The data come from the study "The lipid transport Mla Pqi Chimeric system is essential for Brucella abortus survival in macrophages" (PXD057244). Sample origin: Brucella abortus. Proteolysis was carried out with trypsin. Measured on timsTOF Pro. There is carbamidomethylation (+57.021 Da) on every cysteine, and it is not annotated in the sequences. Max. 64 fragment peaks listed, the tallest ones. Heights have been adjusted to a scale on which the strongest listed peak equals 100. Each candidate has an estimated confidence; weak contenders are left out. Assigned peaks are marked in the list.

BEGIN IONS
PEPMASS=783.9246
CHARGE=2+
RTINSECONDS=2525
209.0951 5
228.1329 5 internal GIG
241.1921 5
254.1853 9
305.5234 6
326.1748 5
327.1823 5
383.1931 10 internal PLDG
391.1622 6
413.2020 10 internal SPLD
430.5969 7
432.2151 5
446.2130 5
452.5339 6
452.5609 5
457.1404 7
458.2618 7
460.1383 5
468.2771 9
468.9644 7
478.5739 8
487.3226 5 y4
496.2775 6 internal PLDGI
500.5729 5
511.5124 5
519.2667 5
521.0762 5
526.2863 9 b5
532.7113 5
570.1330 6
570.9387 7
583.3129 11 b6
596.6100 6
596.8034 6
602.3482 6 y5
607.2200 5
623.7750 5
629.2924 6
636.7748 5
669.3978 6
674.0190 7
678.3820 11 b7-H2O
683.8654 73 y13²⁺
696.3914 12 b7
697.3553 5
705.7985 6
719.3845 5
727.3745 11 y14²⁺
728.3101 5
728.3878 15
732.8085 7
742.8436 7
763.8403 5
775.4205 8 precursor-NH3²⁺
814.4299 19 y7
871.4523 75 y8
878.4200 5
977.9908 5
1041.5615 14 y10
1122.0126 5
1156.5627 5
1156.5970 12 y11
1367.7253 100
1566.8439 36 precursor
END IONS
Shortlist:
1. LSPLDGIGPDDLNIK - 99%
Molecular formula: C69H115N17O24 | Calculated monoisotopic mass: 1565.8301 Da | Matched intensity: 47% | Bonds covered: 9 of 14 | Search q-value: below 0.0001 | Protein match: Recombination protein RecR (recR, Q57FY2) | Protein's organism: Brucella abortus | Stretches of unproven order: P3-L4, P9-D10, L12-K15